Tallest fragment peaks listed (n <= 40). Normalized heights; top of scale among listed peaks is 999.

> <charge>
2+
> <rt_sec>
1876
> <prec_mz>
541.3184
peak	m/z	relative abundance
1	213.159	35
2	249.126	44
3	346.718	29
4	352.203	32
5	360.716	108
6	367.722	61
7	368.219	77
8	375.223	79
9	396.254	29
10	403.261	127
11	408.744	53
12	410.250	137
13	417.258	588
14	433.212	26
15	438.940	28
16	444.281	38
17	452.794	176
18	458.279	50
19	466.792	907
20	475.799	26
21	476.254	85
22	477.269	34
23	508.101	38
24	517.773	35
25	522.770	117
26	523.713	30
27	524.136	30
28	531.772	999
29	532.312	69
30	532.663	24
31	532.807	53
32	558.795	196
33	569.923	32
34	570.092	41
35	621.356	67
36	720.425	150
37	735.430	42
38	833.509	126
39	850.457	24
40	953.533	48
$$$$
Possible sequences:
1. KQRAHVIVM, probability 0.99
Mods: none; Mass error: -0.3 ppm; Backbone bonds with an ion: 5 of 8; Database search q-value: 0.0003; Protein match: Transitional endoplasmic reticulum ATPase (VCP, P55072); Position in protein: 336-344; Observed mass: 1080.622 Da
Peak labels:
* 466.79 = b8++
* 417.26 = b7++
* 720.43 = b6+
* 833.51 = b7+
* 360.72 = b6++
* 532.31 = parent-H2O++
* 621.36 = b5+
* 408.74 = b7-NH3++
* 532.81 = parent-NH3++
* 458.28 = b8-NH3++
* 953.53 = y8+
* 249.13 = y2+
* 213.16 = int VI
* 477.27 = y8++
* 352.20 = b6-NH3++

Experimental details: Organism: Homo sapiens. Experimental condition: material: tumor tissue; clinical group: clear cell renal cell carcinoma; extract: HLA class I peptides (W6/32 immunoprecipitation). Digestion enzyme: none used. Instrument: LTQ Orbitrap, CID.